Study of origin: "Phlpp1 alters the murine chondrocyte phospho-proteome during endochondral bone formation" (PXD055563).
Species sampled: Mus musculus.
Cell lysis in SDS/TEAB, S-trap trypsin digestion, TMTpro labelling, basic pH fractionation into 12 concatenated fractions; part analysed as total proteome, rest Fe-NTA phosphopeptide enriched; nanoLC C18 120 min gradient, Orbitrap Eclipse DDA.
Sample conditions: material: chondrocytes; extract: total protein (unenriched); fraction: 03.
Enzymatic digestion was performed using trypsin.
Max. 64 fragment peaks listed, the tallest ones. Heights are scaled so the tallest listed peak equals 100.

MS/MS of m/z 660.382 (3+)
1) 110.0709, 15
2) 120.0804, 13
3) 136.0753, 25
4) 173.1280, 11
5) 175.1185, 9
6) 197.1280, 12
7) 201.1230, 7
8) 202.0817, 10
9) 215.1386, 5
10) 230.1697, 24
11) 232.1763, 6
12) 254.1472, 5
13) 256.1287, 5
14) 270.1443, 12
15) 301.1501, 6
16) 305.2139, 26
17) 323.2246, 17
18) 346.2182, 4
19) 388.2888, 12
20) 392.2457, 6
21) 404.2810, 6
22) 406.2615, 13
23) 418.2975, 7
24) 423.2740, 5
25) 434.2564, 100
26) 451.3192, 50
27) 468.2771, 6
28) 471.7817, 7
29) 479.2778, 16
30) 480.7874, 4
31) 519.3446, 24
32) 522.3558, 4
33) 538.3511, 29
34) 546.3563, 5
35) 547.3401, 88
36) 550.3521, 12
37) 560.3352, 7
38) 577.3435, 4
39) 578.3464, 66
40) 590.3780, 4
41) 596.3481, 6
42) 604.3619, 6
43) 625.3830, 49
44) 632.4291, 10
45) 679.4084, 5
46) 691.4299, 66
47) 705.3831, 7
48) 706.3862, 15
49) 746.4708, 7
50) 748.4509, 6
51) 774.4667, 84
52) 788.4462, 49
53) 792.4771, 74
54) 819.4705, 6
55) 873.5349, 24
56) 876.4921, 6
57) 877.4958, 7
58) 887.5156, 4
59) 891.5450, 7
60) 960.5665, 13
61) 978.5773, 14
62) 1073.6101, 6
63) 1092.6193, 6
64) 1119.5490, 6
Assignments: 451.3192 y1 | 538.3511 y2 | 625.3830 y3 | 788.4462 y4 | 887.5156 y5 | 392.2457 b1 | 479.2778 b2 | 578.3464 b3 | 691.4299 b4 | 792.4771 b5 | 891.5450 b6 | 978.5773 b7 | 1092.6193 b8 | 560.3352 b3-H2O | 774.4667 b5-H2O | 873.5349 b6-H2O | 960.5665 b7-H2O | 550.3521 a3 | 173.1280 int TV-CO | 197.1280 int LT-H2O | 201.1230 int TV | 202.0817 int SN | 215.1386 int LT | 301.1501 int VSN | 136.0753 Imm-Y | 305.2139 intact tag
Match: (+304.21)-SSVLTVSNVYSSK(+304.21)
Certainty: 99%
Elemental formula: C75[13C]14H149N17[15N]4O28 | Calculated mass: 1978.1232 Da | Bond coverage: 12 of 12 | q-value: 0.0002 | Residues whose order the peaks leave open: none